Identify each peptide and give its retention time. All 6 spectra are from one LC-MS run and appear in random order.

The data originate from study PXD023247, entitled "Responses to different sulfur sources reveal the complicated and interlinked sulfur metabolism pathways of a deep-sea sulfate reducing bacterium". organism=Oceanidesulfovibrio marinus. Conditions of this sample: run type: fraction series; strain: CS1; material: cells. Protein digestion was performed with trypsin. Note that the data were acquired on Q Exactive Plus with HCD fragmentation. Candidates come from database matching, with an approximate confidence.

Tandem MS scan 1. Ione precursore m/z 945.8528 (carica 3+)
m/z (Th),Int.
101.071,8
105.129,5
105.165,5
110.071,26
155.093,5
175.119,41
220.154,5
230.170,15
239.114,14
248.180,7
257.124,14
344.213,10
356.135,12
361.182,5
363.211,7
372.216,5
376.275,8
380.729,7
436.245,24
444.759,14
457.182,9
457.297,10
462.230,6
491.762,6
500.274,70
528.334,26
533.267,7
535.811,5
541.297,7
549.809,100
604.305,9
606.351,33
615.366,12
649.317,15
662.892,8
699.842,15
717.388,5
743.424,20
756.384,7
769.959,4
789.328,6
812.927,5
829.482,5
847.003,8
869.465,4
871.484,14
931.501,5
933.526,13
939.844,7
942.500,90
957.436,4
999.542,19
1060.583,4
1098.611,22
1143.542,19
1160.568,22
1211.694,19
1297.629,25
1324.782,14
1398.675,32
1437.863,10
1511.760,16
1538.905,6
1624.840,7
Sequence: [TMT6plex]-NLASQQQVLLITHW[Dioxidation]PQLAATADR
Confidence: 90%
Peaks accounted for: 175.119 -> y1, 361.182 -> y3, 462.230 -> y4, 533.267 -> y5, 604.305 -> y6, 717.388 -> y7, 942.500 -> y9, 1160.568 -> y10, 1297.629 -> y11, 649.317 -> y11²⁺, 1398.675 -> y12, 699.842 -> y12²⁺, 1511.760 -> y13, 756.384 -> y13²⁺, 1624.840 -> y14, 812.927 -> y14²⁺, 869.465 -> y15²⁺, 344.213 -> b1, 457.297 -> b2, 528.334 -> b3, 615.366 -> b4, 743.424 -> b5, 871.484 -> b6, 999.542 -> b7, 1098.611 -> b8, 1211.694 -> b9, 1324.782 -> b10, 1437.863 -> b11, 1538.905 -> b12, 1143.542 -> y10-NH3, 829.482 -> b13-H2O²⁺, 939.844 -> p-H2O³⁺, 239.114 -> internal-TH, 257.124 -> internal-QQ, 356.135 -> internal-HW[Dioxidation], 457.182 -> internal-THW[Dioxidation], 101.071 -> imm. Q, 110.071 -> imm. H, 230.170 -> intact tag
Retention time: 48.2 min

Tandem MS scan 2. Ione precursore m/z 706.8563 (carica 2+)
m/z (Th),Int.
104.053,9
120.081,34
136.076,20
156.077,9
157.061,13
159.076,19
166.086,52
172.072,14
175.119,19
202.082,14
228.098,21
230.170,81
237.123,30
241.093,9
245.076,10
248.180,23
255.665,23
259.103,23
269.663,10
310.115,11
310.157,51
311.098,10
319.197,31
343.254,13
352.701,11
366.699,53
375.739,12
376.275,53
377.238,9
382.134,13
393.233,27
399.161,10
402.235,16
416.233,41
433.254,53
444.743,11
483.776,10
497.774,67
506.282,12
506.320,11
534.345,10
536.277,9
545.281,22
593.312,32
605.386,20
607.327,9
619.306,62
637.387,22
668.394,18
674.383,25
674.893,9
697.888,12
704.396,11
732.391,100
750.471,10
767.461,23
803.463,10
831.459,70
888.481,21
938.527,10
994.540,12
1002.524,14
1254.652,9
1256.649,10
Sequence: [TMT6plex]-GQGM[Oxidation]LVGNSSAF
Confidence: 99%
Peaks accounted for: 166.086 -> y1, 237.123 -> y2, 619.306 -> b4, 732.391 -> b5, 831.459 -> b6, 888.481 -> b7, 1002.524 -> b8, 668.394 -> b5-CH4SO, 767.461 -> b6-CH4SO, 938.527 -> b8-CH4SO, 704.396 -> a5, 803.463 -> a6, 241.093 -> internal-GNS-H2O, 259.103 -> internal-GNS, 104.053 -> imm. M, 120.081 -> imm. F, 230.170 -> intact tag
Retention time: 31.2 min

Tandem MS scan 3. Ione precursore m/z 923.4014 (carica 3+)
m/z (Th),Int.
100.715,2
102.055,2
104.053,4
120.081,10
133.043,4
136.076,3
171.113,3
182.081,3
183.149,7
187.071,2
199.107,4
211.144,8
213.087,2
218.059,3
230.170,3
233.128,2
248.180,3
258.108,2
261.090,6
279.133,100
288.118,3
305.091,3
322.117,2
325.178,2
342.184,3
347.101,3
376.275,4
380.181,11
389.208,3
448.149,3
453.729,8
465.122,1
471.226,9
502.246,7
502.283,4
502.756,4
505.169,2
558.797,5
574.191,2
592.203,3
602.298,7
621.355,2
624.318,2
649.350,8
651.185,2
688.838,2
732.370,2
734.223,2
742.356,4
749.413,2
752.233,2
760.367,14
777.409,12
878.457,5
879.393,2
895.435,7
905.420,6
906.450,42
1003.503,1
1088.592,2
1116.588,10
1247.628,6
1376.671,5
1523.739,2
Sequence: [TMT6plex]-GSQFQEPLMEFSGAC[Carbamidomethyl]SGC[Carbamidomethyl]GETPY
Confidence: 99%
Peaks accounted for: 182.081 -> y1, 279.133 -> y2, 380.181 -> y3, 502.283 -> b3, 649.350 -> b4, 777.409 -> b5, 906.450 -> b6, 1003.503 -> b7, 1116.588 -> b8, 1247.628 -> b9, 1376.671 -> b10, 1523.739 -> b11, 621.355 -> a4, 749.413 -> a5, 878.457 -> a6, 1088.592 -> a8, 171.113 -> internal-TP-CO, 183.149 -> internal-PL-CO, 187.071 -> internal-GE, 199.107 -> internal-TP, 211.144 -> internal-PL, 218.059 -> internal-GC[Carbamidomethyl], 258.108 -> internal-QE, 261.090 -> internal-ME, 288.118 -> internal-GET, 305.091 -> internal-C[Carbamidomethyl]SG, 342.184 -> internal-PLM, 347.101 -> internal-C[Carbamidomethyl]GE, 448.149 -> internal-C[Carbamidomethyl]GET, 465.122 -> internal-C[Carbamidomethyl]SGC[Carbamidomethyl], 471.226 -> internal-EPLM, 102.055 -> imm. E, 104.053 -> imm. M, 120.081 -> imm. F, 133.043 -> imm. C(cam), 136.076 -> imm. Y, 230.170 -> intact tag
Retention time: 49.7 min

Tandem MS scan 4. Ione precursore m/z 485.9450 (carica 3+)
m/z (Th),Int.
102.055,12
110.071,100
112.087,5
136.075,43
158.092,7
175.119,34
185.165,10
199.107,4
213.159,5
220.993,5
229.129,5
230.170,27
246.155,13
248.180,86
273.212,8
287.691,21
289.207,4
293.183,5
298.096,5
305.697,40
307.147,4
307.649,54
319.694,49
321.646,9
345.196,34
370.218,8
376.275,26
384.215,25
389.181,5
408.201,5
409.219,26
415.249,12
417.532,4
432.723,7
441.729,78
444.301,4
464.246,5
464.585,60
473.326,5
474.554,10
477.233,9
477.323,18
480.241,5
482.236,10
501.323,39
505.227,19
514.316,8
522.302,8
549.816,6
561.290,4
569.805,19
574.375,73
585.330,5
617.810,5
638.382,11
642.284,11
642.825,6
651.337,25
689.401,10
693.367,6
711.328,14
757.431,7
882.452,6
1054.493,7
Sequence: [TMT6plex]-ITGHEDPTK[TMT6plex]
Confidence: 99%
Peaks accounted for: 376.275 -> y1, 477.323 -> y2, 574.375 -> y3, 287.691 -> y3²⁺, 689.401 -> y4, 444.301 -> b2, 501.323 -> b3, 638.382 -> b4, 319.694 -> b4²⁺, 384.215 -> b5²⁺, 882.452 -> b6, 441.729 -> b6²⁺, 432.723 -> b6-H2O²⁺, 473.326 -> a3, 102.055 -> imm. E, 110.071 -> imm. H, 230.170 -> intact tag
Retention time: 15.2 min

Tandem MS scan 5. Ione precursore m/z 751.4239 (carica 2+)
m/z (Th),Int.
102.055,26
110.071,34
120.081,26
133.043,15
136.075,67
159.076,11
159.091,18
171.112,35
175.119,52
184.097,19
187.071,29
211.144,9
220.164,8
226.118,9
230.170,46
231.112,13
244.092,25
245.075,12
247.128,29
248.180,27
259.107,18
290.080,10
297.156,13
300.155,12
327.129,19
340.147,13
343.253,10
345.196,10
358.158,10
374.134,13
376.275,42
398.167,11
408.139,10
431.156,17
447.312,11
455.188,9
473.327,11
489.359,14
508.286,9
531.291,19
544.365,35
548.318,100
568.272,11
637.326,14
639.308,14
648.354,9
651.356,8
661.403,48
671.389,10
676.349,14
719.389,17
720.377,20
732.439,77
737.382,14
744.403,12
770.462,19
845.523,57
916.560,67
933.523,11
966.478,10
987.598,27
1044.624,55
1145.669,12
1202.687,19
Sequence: LGEGTGAALALPLYR
Confidence: 99%
Peaks accounted for: 175.119 -> y1, 548.318 -> y4, 661.403 -> y5, 732.439 -> y6, 845.523 -> y7, 916.560 -> y8, 987.598 -> y9, 1044.624 -> y10, 1145.669 -> y11, 1202.687 -> y12, 171.112 -> b2, 300.155 -> b3, 531.291 -> y4-NH3, 568.272 -> b7-H2O, 639.308 -> b8-H2O, 159.076 -> internal-GT, 187.071 -> internal-GE, 211.144 -> internal-LP, 244.092 -> internal-GEG, 102.055 -> imm. E, 136.075 -> imm. Y
Retention time: 44.0 min

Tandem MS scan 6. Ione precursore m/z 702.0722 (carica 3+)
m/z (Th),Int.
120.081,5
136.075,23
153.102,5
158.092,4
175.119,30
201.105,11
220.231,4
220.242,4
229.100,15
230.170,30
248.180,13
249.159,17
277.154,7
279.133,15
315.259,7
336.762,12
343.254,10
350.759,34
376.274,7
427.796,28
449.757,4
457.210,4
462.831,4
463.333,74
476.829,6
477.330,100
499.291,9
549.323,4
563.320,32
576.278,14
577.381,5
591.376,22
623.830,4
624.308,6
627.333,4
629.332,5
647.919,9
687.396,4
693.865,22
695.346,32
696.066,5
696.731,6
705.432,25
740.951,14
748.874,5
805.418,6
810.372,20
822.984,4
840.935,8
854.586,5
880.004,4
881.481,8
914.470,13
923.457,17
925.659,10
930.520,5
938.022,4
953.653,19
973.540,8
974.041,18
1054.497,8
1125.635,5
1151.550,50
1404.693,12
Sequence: [TMT6plex]-IK[TMT6plex]PGVPMIDAYNTAR
Confidence: 99%
Peaks accounted for: 175.119 -> y1, 624.308 -> y5, 695.346 -> y6, 810.372 -> y7, 923.457 -> y8, 1054.497 -> y9, 1151.550 -> y10, 576.278 -> y10²⁺, 1404.693 -> y13, 881.481 -> y14²⁺, 343.254 -> b1, 350.759 -> b2²⁺, 854.586 -> b4, 427.796 -> b4²⁺, 953.653 -> b5, 477.330 -> b5²⁺, 591.376 -> b7²⁺, 647.919 -> b8²⁺, 705.432 -> b9²⁺, 740.951 -> b10²⁺, 158.092 -> y1-NH3, 315.259 -> a1, 925.659 -> a5, 696.066 -> p-H2O³⁺, 201.105 -> internal-PM-CO, 229.100 -> internal-PM, 457.210 -> internal-PMID, 136.075 -> imm. Y, 230.170 -> intact tag
Retention time: 39.0 min